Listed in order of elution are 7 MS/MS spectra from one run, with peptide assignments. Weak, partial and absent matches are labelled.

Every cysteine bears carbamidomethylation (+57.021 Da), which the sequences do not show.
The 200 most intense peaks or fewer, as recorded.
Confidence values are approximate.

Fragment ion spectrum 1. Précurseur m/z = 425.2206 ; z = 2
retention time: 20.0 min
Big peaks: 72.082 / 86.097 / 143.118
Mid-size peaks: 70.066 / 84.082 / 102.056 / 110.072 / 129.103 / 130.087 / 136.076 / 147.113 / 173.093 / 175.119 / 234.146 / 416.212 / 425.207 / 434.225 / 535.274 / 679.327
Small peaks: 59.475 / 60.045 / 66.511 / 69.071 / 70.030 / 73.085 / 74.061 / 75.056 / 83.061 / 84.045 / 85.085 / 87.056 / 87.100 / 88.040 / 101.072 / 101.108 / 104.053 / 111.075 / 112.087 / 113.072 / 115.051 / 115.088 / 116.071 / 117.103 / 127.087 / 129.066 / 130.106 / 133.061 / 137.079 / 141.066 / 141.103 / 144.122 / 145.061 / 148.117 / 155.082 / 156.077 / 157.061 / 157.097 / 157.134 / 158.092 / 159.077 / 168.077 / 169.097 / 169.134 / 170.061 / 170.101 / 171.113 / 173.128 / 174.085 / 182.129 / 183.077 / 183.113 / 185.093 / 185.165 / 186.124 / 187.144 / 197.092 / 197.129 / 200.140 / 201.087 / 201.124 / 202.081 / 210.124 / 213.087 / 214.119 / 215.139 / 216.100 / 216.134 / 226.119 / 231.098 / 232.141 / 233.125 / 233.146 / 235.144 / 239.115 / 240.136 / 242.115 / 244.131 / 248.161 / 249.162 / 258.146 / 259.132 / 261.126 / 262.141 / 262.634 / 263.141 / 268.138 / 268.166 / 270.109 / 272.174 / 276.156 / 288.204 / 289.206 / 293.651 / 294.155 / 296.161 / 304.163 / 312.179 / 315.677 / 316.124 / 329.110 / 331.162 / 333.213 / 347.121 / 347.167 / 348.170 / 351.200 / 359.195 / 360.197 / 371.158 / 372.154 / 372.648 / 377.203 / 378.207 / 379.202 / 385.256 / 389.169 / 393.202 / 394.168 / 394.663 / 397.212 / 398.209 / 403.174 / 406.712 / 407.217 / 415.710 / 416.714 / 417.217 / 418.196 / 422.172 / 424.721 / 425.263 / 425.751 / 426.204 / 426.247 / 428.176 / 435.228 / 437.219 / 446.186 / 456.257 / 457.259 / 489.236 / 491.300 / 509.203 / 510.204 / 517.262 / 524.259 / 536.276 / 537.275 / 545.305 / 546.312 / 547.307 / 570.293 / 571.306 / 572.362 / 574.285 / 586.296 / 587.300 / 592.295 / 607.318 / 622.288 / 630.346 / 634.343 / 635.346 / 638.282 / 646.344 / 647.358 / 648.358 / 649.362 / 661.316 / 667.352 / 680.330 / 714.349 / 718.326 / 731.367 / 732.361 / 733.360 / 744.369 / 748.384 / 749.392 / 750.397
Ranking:
* QSVTASEK (99%)
Bond coverage: 5 of 7
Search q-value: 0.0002
Order not fixed by the main ion series: Q1-S2, A5-S6
Peak labels: 147.113: y1 | 276.156: y2 | 434.225: y4 | 535.274: y5 | 268.138: y5++ | 634.343: y6 | 216.100: b2 | 416.212: b4 | 574.285: b6 | 129.103: y1-H2O | 130.087: y1-NH3 | 258.146: y2-H2O | 259.132: y2-NH3 | 517.262: y5-H2O | 398.209: b4-H2O | 101.072: a1 | 359.195: internal SVTA | 389.169: internal TASE | 60.045: immonium S | 72.082: immonium V | 74.061: immonium T | 84.045: immonium E-H2O | 84.082: immonium K-NH3 | 101.108: immonium K | 102.056: immonium E | 73.085: immonium V M+1 | 85.085: immonium K-NH3 M+1 | 130.106: y1-H2O M+1 | 148.117: y1 M+1 | 417.217: b4 M+1 | 435.228: y4 M+1 | 536.276: y5 M+1 | 537.275: y5 M+2

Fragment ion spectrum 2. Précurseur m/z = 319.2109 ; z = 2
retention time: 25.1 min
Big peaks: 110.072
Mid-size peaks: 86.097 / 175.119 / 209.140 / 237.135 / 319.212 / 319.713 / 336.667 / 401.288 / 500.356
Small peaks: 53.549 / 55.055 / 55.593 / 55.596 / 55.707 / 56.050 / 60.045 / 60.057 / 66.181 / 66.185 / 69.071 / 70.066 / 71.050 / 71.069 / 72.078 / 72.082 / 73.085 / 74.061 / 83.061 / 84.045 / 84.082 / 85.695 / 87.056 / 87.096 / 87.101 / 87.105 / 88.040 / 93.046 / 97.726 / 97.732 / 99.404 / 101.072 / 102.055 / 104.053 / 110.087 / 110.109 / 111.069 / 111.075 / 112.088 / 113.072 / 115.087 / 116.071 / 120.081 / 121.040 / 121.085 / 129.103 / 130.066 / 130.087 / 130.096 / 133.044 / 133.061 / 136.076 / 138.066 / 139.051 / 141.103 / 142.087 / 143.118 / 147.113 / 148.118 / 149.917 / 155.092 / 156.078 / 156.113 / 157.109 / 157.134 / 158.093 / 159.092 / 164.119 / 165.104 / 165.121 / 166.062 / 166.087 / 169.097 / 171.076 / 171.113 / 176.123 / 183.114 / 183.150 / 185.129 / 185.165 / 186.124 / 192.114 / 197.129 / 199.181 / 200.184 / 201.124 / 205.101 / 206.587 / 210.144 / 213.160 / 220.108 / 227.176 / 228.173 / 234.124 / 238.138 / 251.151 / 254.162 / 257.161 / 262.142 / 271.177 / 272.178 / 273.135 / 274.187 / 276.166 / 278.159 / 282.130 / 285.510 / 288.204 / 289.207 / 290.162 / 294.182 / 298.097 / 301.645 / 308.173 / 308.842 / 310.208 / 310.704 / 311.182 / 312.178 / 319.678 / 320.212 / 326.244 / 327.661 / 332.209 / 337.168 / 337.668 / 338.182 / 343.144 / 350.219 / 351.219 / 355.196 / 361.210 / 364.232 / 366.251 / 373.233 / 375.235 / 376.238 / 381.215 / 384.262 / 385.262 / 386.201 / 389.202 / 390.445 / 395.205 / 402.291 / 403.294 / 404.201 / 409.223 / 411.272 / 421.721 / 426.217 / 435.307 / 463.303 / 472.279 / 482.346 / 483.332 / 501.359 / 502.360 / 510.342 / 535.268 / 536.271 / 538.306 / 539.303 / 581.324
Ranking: no reliable match

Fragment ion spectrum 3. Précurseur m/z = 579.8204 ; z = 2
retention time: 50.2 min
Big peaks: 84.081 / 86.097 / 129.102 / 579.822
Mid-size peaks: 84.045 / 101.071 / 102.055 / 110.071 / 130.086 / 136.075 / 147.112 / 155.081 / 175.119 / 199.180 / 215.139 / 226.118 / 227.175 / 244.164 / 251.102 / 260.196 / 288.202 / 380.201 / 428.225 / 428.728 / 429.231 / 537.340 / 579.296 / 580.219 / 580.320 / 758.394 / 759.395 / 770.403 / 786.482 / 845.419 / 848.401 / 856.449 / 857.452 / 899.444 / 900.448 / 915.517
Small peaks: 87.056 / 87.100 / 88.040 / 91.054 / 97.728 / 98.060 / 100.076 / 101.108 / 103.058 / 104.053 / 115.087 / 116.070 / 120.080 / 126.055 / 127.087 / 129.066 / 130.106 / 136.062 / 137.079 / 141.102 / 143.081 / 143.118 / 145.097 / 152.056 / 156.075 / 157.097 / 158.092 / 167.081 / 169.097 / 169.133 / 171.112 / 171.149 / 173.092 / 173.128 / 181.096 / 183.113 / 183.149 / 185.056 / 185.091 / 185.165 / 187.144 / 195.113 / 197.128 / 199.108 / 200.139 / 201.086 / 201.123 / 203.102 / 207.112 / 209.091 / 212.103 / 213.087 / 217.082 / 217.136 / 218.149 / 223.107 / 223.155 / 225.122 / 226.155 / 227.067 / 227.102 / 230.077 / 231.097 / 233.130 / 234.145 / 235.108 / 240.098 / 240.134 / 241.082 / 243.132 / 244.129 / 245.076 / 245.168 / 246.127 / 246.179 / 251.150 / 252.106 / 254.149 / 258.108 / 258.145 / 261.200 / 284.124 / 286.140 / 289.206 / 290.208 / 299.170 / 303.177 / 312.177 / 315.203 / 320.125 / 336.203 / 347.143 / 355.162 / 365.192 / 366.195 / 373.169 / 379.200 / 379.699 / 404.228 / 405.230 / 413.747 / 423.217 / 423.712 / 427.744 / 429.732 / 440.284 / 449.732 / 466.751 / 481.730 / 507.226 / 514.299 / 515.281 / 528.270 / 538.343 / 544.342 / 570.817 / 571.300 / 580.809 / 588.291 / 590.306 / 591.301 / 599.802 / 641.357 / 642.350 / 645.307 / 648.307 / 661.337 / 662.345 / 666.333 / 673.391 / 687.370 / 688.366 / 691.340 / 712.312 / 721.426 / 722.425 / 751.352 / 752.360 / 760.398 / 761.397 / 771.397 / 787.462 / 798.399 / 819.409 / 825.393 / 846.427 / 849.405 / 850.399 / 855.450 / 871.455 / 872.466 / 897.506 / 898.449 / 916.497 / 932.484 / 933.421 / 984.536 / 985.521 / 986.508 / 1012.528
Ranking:
* DKELEGLQVK (65%)
* LREEIEELK (10%)
Another sequence also explains some of the peaks.
Peak labels (first sequence): 147.112: y1 | 246.179: y2 | 544.342: y5 | 673.391: y6 | 786.482: y7 | 915.517: y8 | 244.129: b2 | 373.169: b3 | 1012.528: b9 | 129.102: y1-H2O | 130.086: y1-NH3 | 897.506: y8-H2O | 226.118: b2-H2O | 227.102: b2-NH3 | 355.162: b3-H2O | 88.040: a1 | 984.536: a9 | 570.817: prec-H2O++ | 571.300: prec-NH3++ | 579.822: prec++ | 299.170: internal GLQ | 84.045: immonium E-H2O | 84.081: immonium K-NH3 | 86.097: immonium L/I | 101.071: immonium Q | 101.108: immonium K | 102.055: immonium E | 87.100: immonium L/I M+1 | 103.058: immonium E M+1 | 130.106: y1-H2O M+1 | 580.320: prec++ M+1
Probably mixed in: ATEPPAWTGAR/2 at m/z 578.79, with 173.092: b2 | 175.119: y1 | 303.177: y3 | 404.228: y4 | 590.306: y5 | 661.337: y6 | 758.394: y7 | 855.450: y8

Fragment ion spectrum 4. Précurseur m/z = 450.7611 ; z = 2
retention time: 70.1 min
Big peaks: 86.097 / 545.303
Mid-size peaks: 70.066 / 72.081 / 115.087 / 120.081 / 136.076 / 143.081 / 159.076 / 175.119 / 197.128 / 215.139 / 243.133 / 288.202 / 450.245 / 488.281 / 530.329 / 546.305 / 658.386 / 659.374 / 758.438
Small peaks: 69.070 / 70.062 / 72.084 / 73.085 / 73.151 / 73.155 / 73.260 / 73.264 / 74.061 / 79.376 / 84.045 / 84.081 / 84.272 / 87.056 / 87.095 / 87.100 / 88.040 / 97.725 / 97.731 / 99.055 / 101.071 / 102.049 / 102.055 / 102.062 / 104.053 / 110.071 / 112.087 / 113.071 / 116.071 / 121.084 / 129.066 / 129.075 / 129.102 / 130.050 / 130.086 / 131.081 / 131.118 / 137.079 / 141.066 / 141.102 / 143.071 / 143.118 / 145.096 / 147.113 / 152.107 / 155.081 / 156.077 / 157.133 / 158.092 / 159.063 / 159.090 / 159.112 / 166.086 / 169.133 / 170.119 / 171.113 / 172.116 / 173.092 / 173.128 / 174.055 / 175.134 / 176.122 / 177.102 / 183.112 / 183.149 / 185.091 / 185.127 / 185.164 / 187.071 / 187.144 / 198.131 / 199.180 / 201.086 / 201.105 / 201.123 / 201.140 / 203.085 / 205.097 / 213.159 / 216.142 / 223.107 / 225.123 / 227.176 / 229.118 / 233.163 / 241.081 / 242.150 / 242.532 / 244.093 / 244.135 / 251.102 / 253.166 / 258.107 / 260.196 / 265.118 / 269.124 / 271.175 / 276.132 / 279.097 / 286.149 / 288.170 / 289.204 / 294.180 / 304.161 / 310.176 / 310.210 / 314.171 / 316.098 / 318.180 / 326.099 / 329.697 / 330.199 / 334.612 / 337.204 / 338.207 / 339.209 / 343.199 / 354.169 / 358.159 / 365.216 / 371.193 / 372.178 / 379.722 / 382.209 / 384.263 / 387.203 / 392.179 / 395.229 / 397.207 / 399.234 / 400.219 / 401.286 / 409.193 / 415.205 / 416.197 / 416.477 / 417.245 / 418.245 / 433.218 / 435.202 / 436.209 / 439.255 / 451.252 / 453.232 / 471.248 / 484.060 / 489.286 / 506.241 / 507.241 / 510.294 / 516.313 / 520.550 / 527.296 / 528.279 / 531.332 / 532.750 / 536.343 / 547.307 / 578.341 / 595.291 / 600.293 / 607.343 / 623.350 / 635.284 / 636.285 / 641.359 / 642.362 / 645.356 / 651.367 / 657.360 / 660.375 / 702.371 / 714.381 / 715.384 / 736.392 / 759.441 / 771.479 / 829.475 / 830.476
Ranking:
* AAVEELLR (70%)
* ELQELLR (25%)
Another sequence also explains some of the peaks.
Peak labels (first sequence): 175.119: y1 | 288.202: y2 | 401.286: y3 | 530.329: y4 | 659.374: y5 | 758.438: y6 | 379.722: y6++ | 829.475: y7 | 143.081: b2 | 242.150: b3 | 371.193: b4 | 158.092: y1-NH3 | 271.175: y2-NH3 | 384.263: y3-NH3 | 641.359: y5-H2O | 115.087: a2 | 343.199: a4 | 143.118: internal AV-CO | 171.113: internal AV | 199.180: internal LL-CO | 201.123: internal VE-CO | 227.176: internal LL | 229.118: internal VE | 358.159: internal VEE | 372.178: internal EEL | 72.081: immonium V | 84.045: immonium E-H2O | 86.097: immonium L/I | 102.055: immonium E | 112.087: immonium R-NH3 | 73.085: immonium V M+1 | 87.100: immonium L/I M+1 | 172.116: internal AV M+1 | 176.122: y1 M+1 | 289.204: y2 M+1 | 531.332: y4 M+1 | 642.362: y5-H2O M+1 | 660.375: y5 M+1 | 759.441: y6 M+1 | 830.476: y7 M+1
Probably mixed in: ELLGAELR/2 at m/z 450.76, with 243.133: b2 | 417.245: y3 | 488.281: y4 | 545.303: y5 | 658.386: y6

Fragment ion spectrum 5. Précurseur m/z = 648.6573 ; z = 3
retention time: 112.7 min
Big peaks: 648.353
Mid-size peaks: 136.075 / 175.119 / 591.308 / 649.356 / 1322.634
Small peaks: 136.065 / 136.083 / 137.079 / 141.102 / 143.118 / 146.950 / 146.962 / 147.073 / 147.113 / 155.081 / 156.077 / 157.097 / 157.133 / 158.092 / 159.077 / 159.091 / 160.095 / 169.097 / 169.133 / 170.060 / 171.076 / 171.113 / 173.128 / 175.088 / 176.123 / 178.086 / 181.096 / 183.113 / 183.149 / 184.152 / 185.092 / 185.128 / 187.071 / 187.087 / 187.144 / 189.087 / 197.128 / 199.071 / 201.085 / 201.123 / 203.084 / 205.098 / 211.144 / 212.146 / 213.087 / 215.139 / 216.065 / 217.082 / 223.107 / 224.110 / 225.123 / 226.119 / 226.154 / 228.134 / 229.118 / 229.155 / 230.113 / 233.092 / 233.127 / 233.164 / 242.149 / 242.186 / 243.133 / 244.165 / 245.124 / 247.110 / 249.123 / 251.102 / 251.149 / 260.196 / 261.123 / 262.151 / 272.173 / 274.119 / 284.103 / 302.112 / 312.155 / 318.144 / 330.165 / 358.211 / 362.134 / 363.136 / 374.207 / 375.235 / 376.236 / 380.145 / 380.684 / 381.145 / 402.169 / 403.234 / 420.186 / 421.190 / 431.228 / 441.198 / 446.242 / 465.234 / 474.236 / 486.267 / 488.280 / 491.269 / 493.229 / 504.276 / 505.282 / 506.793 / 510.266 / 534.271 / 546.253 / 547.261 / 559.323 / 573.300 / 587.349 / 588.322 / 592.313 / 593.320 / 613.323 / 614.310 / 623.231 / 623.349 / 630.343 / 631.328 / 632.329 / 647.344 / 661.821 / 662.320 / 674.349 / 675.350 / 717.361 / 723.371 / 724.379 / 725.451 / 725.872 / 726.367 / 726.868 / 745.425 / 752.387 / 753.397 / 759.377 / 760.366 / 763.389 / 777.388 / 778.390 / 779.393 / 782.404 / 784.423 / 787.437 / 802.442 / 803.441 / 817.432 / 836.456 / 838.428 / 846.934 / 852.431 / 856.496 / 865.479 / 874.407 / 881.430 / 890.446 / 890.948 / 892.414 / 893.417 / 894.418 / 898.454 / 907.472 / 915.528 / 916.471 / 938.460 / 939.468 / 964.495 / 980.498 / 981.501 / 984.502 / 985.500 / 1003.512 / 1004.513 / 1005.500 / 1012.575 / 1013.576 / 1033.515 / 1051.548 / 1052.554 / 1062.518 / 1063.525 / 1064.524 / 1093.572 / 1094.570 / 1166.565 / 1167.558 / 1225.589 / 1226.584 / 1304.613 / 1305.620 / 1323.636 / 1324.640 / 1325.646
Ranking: unassigned
A peptide near this m/z would explain some peaks: TSSAEM(ox)PTIPLGSAVEAIR/3 at m/z 649.33, with 175.119: y1 | 189.087: b2 | 488.280: y4 | 587.349: y5 | 623.231: b6 | 745.425: y7 | 802.442: y8 | 915.528: y9 | 1012.575: y10

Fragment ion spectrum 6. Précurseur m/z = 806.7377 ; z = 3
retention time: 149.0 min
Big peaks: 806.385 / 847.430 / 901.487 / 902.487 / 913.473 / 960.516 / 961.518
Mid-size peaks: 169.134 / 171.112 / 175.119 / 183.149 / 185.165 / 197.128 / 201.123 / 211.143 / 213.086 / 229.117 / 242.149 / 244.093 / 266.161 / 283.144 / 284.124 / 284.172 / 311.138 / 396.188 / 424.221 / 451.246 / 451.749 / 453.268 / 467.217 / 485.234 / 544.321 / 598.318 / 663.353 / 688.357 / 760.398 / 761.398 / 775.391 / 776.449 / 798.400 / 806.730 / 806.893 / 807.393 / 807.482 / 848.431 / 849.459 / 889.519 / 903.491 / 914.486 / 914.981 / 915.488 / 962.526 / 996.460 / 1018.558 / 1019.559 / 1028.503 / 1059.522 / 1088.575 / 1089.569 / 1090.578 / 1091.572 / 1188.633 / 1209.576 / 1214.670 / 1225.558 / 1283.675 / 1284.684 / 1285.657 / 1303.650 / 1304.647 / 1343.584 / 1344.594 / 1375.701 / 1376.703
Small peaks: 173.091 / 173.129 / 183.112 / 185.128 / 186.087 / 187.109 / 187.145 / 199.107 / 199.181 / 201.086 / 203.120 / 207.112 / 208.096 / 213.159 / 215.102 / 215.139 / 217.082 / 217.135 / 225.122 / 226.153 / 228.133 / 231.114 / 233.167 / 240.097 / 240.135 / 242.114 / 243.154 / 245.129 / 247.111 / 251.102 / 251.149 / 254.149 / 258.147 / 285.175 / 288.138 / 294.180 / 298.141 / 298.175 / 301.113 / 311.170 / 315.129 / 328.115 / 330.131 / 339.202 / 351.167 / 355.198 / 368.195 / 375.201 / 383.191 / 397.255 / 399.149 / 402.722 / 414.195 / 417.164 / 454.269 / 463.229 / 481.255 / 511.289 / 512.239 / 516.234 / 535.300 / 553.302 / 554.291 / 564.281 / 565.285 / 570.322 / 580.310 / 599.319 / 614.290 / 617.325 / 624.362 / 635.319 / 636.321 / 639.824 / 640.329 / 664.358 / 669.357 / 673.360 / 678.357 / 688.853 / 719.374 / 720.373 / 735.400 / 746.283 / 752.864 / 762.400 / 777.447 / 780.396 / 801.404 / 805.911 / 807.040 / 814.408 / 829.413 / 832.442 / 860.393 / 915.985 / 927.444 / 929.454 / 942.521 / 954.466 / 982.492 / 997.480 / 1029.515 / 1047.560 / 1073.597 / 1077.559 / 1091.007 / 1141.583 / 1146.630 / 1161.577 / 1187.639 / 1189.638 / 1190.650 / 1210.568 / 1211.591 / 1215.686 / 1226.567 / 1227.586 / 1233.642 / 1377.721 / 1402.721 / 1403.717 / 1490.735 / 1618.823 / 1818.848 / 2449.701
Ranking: none found

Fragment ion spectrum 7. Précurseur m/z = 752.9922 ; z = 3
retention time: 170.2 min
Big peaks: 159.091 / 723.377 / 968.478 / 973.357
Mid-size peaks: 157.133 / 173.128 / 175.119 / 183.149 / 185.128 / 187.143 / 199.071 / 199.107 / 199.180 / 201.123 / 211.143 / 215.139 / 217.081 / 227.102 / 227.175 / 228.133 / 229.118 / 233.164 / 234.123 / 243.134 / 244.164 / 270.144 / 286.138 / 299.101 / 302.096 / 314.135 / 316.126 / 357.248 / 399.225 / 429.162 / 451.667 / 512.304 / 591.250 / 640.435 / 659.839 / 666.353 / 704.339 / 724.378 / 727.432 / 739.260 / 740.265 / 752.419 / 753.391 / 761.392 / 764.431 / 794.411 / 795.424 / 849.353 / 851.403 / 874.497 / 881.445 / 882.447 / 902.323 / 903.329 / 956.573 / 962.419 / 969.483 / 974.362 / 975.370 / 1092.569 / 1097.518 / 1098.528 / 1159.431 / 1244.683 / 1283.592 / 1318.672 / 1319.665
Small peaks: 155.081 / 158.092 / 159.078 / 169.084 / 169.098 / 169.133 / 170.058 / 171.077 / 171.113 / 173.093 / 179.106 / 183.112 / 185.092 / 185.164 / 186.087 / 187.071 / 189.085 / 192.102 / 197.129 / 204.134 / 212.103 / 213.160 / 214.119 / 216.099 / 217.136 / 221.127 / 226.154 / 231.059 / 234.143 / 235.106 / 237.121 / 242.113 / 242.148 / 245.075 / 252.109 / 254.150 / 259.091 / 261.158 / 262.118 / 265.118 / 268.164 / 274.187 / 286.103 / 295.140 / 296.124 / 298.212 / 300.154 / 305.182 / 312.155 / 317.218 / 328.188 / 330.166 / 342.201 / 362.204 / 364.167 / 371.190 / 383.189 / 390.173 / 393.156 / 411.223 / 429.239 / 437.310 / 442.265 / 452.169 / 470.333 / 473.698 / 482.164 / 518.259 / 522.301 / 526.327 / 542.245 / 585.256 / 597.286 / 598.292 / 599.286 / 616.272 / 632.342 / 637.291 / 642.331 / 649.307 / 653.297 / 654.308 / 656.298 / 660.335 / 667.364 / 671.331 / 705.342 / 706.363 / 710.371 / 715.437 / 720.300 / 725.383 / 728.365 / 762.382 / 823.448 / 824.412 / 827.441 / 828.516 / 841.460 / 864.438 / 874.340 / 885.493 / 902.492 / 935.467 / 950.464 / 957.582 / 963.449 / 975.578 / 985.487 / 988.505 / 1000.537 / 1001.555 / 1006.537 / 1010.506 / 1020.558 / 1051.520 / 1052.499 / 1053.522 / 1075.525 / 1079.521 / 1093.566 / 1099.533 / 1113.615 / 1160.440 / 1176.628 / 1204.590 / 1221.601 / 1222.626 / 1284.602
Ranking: none found
A peptide near this m/z would explain some peaks: ALVDILSEVPESMFQEILPK/3 at m/z 753.41, with 185.128: b2 | 244.164: y2 | 357.248: y3 | 399.225: b4 | 470.333: y4 | 727.432: y6 | 874.497: y7 | 1092.569: y9 | 1318.672: y11

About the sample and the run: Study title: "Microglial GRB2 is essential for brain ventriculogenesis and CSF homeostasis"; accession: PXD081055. The sample is from Mus musculus. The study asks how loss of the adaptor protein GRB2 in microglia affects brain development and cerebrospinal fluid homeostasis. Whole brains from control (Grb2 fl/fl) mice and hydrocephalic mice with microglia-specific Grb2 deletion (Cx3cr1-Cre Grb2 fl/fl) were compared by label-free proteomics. Recorded for this sample: material: whole brain; genotype: wild type (Grb2 fl/fl control). The proteins had been digested by trypsin. Measured on Q Exactive Plus (HCD).